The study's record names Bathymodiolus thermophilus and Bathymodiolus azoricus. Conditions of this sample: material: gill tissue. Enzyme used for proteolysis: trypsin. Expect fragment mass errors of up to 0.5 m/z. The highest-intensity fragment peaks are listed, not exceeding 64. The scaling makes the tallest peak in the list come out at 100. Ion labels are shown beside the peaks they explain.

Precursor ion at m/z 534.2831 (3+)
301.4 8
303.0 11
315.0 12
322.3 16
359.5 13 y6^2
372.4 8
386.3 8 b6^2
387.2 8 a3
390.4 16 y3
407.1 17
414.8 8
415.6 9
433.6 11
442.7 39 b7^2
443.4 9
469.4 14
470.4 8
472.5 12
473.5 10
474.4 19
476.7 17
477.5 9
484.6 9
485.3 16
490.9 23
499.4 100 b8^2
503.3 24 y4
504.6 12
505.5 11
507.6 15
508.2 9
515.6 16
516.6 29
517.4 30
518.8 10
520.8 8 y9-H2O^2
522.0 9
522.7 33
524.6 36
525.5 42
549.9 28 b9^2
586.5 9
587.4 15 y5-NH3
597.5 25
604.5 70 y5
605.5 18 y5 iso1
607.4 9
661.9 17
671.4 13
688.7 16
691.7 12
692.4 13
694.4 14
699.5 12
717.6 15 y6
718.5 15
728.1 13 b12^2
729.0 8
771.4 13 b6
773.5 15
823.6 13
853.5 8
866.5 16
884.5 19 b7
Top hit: YHNQIDILTIENK (prob. 0.60); YHNQIDLLTIENK (prob. 0.35)
Mass alone cannot separate the I and L versions.
Measured neutral mass: 1599.827 Da